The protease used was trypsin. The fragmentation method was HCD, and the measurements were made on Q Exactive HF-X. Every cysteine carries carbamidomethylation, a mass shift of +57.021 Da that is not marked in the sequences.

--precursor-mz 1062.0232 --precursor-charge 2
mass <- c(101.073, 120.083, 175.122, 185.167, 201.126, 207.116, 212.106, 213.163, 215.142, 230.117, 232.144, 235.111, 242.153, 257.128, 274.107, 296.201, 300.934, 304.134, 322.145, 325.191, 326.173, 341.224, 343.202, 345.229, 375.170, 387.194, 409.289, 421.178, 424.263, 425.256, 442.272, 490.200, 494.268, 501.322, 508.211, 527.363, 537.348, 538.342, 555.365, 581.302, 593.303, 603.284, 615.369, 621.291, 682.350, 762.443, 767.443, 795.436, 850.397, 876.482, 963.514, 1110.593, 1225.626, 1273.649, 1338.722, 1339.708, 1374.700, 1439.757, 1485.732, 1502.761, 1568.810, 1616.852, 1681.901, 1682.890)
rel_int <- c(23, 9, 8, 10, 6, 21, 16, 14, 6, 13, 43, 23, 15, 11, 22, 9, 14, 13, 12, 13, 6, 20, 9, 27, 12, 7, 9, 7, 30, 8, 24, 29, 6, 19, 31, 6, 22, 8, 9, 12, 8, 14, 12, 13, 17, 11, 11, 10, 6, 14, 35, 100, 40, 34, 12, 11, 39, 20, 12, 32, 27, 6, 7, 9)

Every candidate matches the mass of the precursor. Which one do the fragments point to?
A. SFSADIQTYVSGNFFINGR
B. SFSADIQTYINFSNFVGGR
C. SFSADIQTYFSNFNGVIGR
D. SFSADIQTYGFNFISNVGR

Selected: C, SFSADIQTYFSNFNGVIGR. Matched b and y ion counts: 10 for A, 10 for B, 14 for C and 10 for D.

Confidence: 0.90
Assignments: imm(Q) (101.073); imm(F) (120.083); y1 (175.122); VI-CO internal (185.167); a2 (207.116); QT-H2O internal (212.106); VI internal (213.163); QT internal (230.117); y2 (232.144); b2 (235.111); IQ internal (242.153); SAD internal (274.107); b3-H2O (304.134); b3 (322.145); IQT-H2O internal (325.191); IQT internal (343.202); y3 (345.229); b4-H2O (375.170); SADI internal (387.194); FSAD internal (421.178); b5-H2O (490.200); y5 (501.322); b5 (508.211); a6 (593.303); b6-H2O (603.284); y6 (615.369); b6 (621.291); y7 (762.443); y8 (876.482); y9 (963.514); y10 (1110.593); y11 (1273.649); y12 (1374.700); y13-NH3 (1485.732); y13 (1502.761)